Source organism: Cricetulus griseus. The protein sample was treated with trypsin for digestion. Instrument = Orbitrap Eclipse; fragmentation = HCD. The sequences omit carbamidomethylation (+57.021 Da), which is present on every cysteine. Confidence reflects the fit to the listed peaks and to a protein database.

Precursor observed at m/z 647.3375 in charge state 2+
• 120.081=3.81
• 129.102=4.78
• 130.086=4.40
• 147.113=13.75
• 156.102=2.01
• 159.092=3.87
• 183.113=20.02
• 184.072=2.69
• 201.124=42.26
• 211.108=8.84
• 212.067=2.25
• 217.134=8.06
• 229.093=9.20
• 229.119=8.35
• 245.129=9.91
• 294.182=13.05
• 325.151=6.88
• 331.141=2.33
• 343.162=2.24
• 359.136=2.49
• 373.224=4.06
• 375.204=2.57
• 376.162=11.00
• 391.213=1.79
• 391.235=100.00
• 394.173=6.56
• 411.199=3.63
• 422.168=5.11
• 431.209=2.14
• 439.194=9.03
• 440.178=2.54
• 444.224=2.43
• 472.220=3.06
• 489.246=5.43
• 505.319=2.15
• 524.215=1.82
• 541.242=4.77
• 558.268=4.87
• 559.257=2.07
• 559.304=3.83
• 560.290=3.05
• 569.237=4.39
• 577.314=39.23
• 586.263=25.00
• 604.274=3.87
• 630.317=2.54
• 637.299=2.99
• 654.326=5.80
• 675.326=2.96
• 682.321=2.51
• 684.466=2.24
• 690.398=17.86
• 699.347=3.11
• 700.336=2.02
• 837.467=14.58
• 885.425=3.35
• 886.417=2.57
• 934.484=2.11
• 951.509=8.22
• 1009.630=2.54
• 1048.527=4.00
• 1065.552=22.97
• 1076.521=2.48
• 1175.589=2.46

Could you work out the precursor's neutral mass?
By the relation M = (m/z − 1.00728) × 2, M is 1292.660 Da.

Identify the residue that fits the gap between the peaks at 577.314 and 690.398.
Between the peaks lies a gap of 113.084, matching leucine or isoleucine (L/I), for which the residue mass is 113.084.

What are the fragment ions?
120.081 -> Imm-F, 129.102 -> y1-18, 130.086 -> y1-17, 147.113 -> y1, 159.092 -> Imm-W, 201.124 -> a2, 211.108 -> b2-18, 217.134 -> internal-PF-28, 229.093 -> internal-NN, 229.119 -> b2, 245.129 -> internal-PF, 294.182 -> y2, 325.151 -> b3-18, 343.162 -> b3, 373.224 -> y3-18, 375.204 -> internal-NFL, 376.162 -> internal-NNF, 391.235 -> y3, 431.209 -> internal-WPF, 439.194 -> b4-18, 440.178 -> b4-17, 489.246 -> internal-NNFL, 559.304 -> y4-18, 560.290 -> y4-17, 577.314 -> y4, 586.263 -> b5-18, 604.274 -> b5, 690.398 -> y5, 699.347 -> b6-18, 700.336 -> b6-17, 837.467 -> y6, 885.425 -> b7-18, 886.417 -> b7-17, 934.484 -> y7-17, 951.509 -> y7, 1048.527 -> y8-17, 1065.552 -> y8

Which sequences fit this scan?
EVNNFLWPFK, 99%